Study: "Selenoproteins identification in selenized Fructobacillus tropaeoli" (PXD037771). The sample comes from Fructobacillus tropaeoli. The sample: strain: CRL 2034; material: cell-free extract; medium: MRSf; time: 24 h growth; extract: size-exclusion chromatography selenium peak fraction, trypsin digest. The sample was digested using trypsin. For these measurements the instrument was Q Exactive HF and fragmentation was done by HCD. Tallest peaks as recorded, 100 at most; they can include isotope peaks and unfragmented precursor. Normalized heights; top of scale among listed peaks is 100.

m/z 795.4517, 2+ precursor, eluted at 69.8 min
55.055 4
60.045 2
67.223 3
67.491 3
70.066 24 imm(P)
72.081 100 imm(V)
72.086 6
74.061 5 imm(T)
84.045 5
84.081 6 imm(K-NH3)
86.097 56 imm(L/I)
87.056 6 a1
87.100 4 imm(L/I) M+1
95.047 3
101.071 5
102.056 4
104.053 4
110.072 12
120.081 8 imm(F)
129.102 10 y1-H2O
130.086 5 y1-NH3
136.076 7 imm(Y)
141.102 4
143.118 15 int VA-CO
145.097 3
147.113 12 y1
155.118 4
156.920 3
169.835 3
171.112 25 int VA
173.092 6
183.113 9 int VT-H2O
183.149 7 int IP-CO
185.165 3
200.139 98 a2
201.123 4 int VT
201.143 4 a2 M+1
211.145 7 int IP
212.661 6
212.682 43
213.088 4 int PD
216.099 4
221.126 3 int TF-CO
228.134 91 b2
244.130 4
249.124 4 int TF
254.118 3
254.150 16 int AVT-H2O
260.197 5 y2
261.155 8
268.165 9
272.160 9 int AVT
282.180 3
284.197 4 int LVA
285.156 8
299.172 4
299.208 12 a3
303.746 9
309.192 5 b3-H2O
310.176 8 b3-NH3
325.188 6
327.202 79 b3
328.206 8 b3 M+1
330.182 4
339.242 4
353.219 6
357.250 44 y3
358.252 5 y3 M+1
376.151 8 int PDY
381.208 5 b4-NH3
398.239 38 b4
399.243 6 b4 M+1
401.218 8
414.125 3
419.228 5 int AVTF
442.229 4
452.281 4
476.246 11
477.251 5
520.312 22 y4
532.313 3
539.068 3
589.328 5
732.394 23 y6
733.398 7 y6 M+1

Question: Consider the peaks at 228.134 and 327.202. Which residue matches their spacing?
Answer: The two peaks differ by 99.068; this matches valine (V), residue mass 99.068.

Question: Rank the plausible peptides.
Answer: NLVAVTFIPDYPLK
Confidence: almost certain, 99%

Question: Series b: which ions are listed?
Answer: b2, b3 and b4.